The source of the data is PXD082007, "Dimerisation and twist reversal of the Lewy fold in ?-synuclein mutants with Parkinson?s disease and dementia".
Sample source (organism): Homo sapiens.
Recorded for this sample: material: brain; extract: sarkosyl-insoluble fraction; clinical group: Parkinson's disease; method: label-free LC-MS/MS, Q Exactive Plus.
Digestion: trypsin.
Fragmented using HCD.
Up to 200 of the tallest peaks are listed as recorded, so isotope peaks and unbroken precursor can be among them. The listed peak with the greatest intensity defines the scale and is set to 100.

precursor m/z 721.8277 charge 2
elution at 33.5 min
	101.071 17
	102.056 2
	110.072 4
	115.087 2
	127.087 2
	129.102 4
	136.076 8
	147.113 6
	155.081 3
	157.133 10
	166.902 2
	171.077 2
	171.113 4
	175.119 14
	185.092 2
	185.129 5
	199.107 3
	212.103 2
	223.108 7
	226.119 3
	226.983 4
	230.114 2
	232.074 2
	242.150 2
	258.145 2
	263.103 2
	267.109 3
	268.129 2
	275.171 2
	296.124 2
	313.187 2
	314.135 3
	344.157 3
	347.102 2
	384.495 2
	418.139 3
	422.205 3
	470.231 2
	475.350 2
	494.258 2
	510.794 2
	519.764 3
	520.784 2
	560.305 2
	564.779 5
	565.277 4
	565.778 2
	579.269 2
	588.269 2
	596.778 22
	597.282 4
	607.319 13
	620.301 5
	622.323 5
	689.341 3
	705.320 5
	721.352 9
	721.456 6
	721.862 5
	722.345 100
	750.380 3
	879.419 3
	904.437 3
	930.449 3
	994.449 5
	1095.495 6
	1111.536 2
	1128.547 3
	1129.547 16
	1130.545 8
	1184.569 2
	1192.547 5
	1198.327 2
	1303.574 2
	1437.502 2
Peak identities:
y1 +K	147.113
y2 +Q	275.171
y3 +M(ox)	422.205
y5 +SI	622.323
y6 +Q	750.380
y7 +E	879.419
y8 +D	994.449
y9 +T	1095.495
y10 +P	1192.547
y10^2+	596.778
y1-18	129.102
y2-17	258.145
y8-64	930.449
y10-64	1128.547
y10-64^2+	564.779
y10-17^2+	588.269
a2	223.108
int PTD-18	296.124
int PTD	314.135
immonium Q	101.071
immonium E	102.056
immonium Y	136.076
y10-64^2+ isotope	565.277
y10-64^2+ 2nd isotope	565.778
y10^2+ isotope	597.282
Best candidate: YSPTDEQSIM(ox)QK, probability 99%
Modifications: oxidation on M10 | Elemental formula: C60H95N15O24S | Monoisotopic mass: 1441.6395 Da | Mass error: +0.9 ppm | Matched intensity: 31% | Backbone bonds with an ion: 9 of 11 | From protein: Protein piccolo (PCLO, Q9Y6V0) | Precursor neutral mass: 1441.641 Da | Termini: one end was not made by the enzyme | Order not shown by the fragments: Y1-S2, S8-I9